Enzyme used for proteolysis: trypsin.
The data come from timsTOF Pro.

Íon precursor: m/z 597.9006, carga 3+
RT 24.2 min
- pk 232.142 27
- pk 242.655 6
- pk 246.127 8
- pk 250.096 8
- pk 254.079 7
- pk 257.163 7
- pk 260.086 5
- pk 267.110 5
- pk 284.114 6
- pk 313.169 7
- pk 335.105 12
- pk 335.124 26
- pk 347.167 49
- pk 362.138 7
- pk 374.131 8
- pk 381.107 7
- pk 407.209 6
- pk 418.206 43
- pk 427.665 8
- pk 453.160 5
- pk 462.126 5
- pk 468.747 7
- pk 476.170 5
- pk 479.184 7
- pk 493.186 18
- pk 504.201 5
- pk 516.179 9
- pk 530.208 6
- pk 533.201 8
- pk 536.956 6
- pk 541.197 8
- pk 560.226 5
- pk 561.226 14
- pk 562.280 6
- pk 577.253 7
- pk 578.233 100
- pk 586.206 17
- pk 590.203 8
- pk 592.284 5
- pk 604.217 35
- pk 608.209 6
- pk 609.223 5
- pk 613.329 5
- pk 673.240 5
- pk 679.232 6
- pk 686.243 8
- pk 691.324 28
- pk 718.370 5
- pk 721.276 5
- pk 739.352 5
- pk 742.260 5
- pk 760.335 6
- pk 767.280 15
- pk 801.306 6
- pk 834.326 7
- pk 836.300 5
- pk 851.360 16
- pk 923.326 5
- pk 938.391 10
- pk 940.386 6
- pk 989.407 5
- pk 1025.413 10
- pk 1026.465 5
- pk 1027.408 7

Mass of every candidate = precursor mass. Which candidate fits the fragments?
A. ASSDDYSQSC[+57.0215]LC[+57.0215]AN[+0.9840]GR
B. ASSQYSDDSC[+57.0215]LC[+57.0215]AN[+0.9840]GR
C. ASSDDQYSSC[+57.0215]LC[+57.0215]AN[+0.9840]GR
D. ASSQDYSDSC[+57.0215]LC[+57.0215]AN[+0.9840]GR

C fits best. How many b and y ions does each candidate match? 8 for A, 7 for B, 11 for C and 7 for D.

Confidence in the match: 0.99
Assigned peaks: y2 +GR 232.142, y3 +N[+0.9840] 347.167, y4 +A 418.206, y5 +C[+57.0215] 578.233, y6 +L 691.324, y7 +C[+57.0215] 851.360, y8 +S 938.391, y9 +S 1025.413, b5 476.170, b6 +Q 604.217, b7 +Y 767.280, y7-NH3 834.326, y9-H2O++ 504.201, b6-H2O 586.206, b8-H2O 836.300, b9-H2O 923.326, internal SSC[+57.0215] 335.105